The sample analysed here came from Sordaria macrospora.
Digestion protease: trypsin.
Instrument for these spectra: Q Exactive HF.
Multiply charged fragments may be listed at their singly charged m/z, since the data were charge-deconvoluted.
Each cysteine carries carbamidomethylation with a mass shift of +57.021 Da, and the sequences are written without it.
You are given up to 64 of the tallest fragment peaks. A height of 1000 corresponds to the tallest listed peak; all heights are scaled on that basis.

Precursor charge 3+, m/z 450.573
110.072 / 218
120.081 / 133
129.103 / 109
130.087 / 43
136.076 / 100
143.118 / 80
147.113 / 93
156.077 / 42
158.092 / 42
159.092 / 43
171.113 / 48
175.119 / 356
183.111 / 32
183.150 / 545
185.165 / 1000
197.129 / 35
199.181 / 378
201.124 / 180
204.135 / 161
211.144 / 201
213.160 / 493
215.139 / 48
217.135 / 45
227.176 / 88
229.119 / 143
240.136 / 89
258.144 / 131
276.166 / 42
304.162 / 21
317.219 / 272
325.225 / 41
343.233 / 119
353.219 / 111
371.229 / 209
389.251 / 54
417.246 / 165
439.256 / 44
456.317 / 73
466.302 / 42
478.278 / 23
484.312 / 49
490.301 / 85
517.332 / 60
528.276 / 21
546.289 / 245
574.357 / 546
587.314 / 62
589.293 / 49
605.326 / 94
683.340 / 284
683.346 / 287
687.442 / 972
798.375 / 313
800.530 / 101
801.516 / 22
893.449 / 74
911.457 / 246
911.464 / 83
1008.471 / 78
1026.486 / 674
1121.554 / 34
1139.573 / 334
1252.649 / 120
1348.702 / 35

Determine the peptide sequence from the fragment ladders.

Neutral mass 1348.697 Da (precursor m/z 450.573, 3+).

y ladder as read from the C-terminus, with water plus a proton (19.018) as the base:
y1 175.119: +156.101 = R
y2 304.162: +129.043 = E
y3 417.246: +113.084 = L/I
y4 546.289: +129.043 = E
y5 683.346: +137.057 = H
y6 798.375: +115.029 = D
y7 911.457: +113.082 = L/I
y8 1026.486: +115.029 = D
y9 1139.573: +113.087 = L/I
y10 1252.649: +113.076 = L/I
From: last y ion; to: whole peptide (MH+); difference: 97.06 = P

Starting from a proton (1.007), the b series reads from the N-terminus:
b2 211.144: +210.137 = a gap that may be L/I + P (this step gives no order)
b4 439.256: +228.112 = a gap that may be D + L/I, or E + V, or M + P (this step gives no order)

The matching peptide is PLIDLDHELER; 1348.699 Da is its calculated mass. Caveat: nothing in these steps tells L from I.

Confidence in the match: very strong
Peak annotations: 175.119 y1 | 304.162 y2 | 417.246 y3 | 546.289 y4 | 683.346 y5 | 798.375 y6 | 911.457 y7 | 1026.486 y8 | 1139.573 y9 | 1252.649 y10 | 211.144 b2 | 439.256 b4 | 158.092 y1-NH3 | 528.276 y4-H2O | 893.449 y7-H2O | 1008.471 y8-H2O | 1121.554 y9-H2O | 183.150 a2 | 110.072 immonium H